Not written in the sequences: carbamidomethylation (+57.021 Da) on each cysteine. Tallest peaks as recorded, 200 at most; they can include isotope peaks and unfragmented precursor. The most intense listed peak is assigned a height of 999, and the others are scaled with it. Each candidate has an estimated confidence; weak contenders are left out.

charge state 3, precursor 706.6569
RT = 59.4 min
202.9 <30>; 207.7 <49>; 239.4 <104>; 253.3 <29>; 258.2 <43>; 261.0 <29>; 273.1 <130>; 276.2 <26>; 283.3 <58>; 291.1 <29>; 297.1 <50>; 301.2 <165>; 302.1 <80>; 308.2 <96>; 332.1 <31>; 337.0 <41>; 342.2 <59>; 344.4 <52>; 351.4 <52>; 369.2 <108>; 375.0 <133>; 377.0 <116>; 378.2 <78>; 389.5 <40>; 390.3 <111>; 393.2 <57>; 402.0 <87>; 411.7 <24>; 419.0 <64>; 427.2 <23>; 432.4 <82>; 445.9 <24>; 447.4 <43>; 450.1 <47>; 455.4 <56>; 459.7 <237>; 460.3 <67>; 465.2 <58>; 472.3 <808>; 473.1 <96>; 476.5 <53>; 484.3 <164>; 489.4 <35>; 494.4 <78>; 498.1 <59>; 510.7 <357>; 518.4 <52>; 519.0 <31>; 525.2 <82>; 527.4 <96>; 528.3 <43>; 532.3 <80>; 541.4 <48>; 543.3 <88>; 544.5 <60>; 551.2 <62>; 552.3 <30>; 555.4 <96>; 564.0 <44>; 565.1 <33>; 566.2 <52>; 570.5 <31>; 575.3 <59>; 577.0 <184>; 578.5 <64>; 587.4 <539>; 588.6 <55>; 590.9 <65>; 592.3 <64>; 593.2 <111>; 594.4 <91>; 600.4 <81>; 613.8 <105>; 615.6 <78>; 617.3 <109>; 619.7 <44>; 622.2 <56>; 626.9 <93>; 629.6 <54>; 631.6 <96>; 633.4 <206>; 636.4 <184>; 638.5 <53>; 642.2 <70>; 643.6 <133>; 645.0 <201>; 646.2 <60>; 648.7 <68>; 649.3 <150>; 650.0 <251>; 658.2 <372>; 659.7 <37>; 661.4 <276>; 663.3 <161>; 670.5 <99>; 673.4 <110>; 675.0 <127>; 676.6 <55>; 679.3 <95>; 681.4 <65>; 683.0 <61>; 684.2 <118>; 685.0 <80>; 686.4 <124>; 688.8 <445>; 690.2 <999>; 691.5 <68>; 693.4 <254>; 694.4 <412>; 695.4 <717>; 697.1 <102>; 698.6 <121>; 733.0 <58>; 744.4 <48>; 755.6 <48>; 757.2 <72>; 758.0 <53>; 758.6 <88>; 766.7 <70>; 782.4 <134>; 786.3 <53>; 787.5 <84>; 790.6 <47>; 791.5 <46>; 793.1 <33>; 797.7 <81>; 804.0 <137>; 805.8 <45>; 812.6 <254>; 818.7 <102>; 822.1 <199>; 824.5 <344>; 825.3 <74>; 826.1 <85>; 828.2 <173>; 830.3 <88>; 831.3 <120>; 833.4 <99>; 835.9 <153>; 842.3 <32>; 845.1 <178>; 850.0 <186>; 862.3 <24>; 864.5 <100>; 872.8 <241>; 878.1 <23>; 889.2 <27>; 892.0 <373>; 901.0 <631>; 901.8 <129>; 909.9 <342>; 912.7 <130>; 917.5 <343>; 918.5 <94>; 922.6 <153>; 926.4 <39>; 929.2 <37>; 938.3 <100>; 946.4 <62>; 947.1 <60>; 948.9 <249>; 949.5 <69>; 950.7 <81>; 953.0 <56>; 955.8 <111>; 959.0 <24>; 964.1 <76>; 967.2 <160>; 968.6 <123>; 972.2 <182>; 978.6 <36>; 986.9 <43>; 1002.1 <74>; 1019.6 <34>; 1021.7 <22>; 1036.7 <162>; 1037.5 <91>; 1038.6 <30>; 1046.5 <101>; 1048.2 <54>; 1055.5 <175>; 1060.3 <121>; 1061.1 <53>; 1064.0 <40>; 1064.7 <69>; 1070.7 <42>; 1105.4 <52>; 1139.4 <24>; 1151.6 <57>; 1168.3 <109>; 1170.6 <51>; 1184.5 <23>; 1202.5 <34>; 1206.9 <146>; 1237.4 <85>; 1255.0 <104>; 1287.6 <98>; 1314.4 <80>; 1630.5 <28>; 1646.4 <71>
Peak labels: 472.3 y4, 587.4 y5, 830.3 y7, 917.5 y8, 459.7 y8(2+), 1064.7 y9, 1151.6 y10, 658.2 y11(2+), 845.1 y14(2+), 909.9 y15(2+), 301.2 b2, 690.2 b5, 645.0 b10(2+), 673.4 b5-NH3, 787.5 b6-NH3, 588.6 y5+i, 918.5 y8+i
Interpretation: NWEFLNYSFSDQDPISR
Assignment confidence: 0.99
Alternatives: none found
Mods: none
Elemental formula: C96H132N24O31
Calculated mass: 2116.9490 Da
Precursor error: -0.1 ppm
Bond coverage: 10 of 16
Neutral mass: 2116.949 Da
Order taken from the database: N1-W2, F4-L5, D11-Q12, P14-R17

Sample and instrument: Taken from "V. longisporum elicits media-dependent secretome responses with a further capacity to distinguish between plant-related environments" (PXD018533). The biological source of the sample is Verticillium longisporum. Conditions of this sample: strain: Vl43; material: culture supernatant (exoproteome); medium: simulated xylem medium; time: 4 days in test medium after 4 days pre-culture. Proteins were proteolysed with trypsin. Acquisition: CID on LTQ Orbitrap Velos. Low-resolution MS/MS; allow 0.5 m/z on fragment masses.